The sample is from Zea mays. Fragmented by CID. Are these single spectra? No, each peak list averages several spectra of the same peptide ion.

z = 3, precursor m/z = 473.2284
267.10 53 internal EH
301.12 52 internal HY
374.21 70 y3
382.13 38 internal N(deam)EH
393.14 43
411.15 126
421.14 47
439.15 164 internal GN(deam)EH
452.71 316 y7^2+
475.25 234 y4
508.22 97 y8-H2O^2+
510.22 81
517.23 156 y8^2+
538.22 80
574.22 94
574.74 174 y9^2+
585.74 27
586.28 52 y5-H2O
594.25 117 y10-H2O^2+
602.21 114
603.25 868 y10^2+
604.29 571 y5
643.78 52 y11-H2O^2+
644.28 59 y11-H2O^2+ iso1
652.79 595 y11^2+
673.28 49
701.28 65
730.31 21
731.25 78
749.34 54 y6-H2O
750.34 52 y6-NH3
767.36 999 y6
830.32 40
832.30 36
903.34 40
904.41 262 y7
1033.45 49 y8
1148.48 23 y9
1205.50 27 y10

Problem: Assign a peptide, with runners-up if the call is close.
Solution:
- IVGN(deam)EHYETAQR - very strong, 99%

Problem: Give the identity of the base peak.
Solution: At m/z 767.36 the ion is y6, which denotes the last 6 residues (YETAQR), charge 1+.

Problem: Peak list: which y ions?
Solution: y3, y4, y5, y6, y7, y8, y9, y10 and y11.

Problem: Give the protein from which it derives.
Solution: ATP synthase subunit beta, chloroplastic (atpB, P00827), residues 379 to 390.